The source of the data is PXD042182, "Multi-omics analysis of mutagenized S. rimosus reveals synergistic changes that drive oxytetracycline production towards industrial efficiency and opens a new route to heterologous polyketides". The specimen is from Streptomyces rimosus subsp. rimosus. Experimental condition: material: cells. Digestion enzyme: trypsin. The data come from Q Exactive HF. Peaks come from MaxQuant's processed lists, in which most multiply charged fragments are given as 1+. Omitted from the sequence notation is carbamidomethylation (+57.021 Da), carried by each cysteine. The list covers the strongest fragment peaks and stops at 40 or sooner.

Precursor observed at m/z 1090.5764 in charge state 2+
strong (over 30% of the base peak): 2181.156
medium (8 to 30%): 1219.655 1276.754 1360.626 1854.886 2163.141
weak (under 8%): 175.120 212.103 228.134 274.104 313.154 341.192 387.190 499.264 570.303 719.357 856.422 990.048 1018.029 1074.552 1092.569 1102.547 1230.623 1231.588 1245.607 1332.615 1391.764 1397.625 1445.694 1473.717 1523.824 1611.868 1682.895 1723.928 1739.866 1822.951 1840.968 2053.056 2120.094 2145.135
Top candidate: SDALASLMDGLRPIAVAGTHGK, high
Mods: none
Theoretical neutral mass: 2179.1419 Da
Share of listed intensity explained: 19%
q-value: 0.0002
Protein: UDP-N-acetylmuramate--L-alanine ligase (murC, A0ABY3YWV4)
Marked peaks: 341.192: y3, 499.264: y5, 570.303: y6, 1276.754: y13, 1391.764: y14, 274.104: b3, 387.190: b4, 1230.623: b12, 1822.951: b19-NH3